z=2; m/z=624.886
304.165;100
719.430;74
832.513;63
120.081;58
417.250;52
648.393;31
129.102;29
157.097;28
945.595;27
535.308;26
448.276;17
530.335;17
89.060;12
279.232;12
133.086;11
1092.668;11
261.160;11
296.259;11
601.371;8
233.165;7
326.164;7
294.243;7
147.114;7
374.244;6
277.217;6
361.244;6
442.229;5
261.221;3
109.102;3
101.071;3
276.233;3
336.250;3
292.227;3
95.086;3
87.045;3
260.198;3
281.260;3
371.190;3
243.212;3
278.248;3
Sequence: (carb)-LFLIAISSTLK - 90%
Elemental formula: C59H101N13O16; Source protein: Mediator of RNA polymerase II transcription subunit 16 (MED16, Q9Y2X0); Position in protein: 551-561; Organism: Homo sapiens; Residues the ladder does not order: none
Interpreted peaks: y1 (147.114), y2 (260.198), y3 (361.244), y4 (448.276), y5 (535.308), y6 (648.393), y7 (719.430), y8 (832.513), y9 (945.595), y10 (1092.668), b1 (157.097), b2 (304.165), b3 (417.250), b4 (530.335), b5 (601.371), a1 (129.102), int FL-CO (233.165), int FL (261.160), int FLI (374.244), imm(F) (120.081)

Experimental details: Sample origin: Homo sapiens. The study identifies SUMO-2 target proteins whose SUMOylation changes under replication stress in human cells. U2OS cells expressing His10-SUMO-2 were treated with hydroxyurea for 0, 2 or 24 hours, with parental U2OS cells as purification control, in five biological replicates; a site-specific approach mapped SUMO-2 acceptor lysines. Experimental condition: strain: U2OS; treatment: hydroxyurea; time: 2 h; extract: His10-SUMO-2 conjugate purification (denaturing). Enzymatic digestion was performed using trypsin. MS2 fragmentation method: HCD.